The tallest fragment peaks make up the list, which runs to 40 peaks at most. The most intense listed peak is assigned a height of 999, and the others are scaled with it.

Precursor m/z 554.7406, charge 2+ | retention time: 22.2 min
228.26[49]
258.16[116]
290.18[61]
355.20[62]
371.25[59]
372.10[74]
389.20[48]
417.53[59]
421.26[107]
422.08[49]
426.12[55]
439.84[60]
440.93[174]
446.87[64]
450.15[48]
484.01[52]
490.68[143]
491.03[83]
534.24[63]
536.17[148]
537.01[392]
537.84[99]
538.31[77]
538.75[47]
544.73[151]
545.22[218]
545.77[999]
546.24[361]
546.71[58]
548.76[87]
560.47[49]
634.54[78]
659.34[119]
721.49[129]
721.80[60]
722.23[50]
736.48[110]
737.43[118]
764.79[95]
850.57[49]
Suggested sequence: GASGDSGGVMDR
ID confidence: confident, 99%
Lower-ranked matches: nothing close
Chemical formula: C41H69N15O19S; Calculated mass: 1107.4615 Da; Neutral mass: 1107.467 Da
Annotation:
290.18	y2
421.26	y3
490.68	y10^2+
545.77	p-H2O^2+
560.47	y5-NH3
634.54	y6
721.49	y7

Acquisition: organism=Arabidopsis thaliana. Sample details: strain: Col-0; material: seedlings; time: 12 days growth; extract: Strep-Tactin affinity purification of TST-AGO1 complexes. Protease used: trypsin. Fragmentation: CID; instrument: Orbitrap Fusion. Fragments were measured at unit resolution, so match them within 0.5 m/z.